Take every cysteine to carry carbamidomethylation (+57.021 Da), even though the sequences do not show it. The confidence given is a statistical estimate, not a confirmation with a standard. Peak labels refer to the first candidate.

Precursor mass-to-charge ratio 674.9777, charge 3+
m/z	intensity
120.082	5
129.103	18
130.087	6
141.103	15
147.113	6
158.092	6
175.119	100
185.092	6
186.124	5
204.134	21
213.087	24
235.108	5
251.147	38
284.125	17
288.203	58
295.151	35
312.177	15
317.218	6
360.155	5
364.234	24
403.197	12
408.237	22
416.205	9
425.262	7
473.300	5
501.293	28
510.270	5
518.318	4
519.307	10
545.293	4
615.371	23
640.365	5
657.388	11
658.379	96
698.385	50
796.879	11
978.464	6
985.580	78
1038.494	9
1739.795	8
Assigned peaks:
- 204.13: y2
- 129.10: y1-H2O
- 284.13: b3
- 141.10: a2
- 796.88: y16++
- 1739.80: y17
- 147.11: y1
- 317.22: y3
- 130.09: y1-NH3
- 186.12: y2-H2O
- 120.08: imm(F)
- 510.27: y9++
Peptide call: APDFGAASDGDGDRNM[+15.9949]IIGK (probable)
PTMs: oxidation on M16
Formula: C83H131N25O32S
Monoisotopic mass: 2021.9113 Da
Matched intensity: 15%
Source protein: phosphoglucomutase (alpha-D-glucose-1,6-bisphosphate-dependent) (LOC100838190, A0A0Q3JDL9)
Location: 313-332
Measured neutral mass: 2021.911 Da

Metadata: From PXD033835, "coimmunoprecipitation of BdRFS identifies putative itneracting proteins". Organism(s): Brachypodium distachyon. Recorded for this sample: material: leaf; health: healthy; extract: co-immunoprecipitation eluate, in-gel trypsin digest. enzyme=trypsin. MS used: Q Exactive HF. These are deconvoluted peaks, so an ion of higher charge, the precursor included, can appear at its 1+ m/z.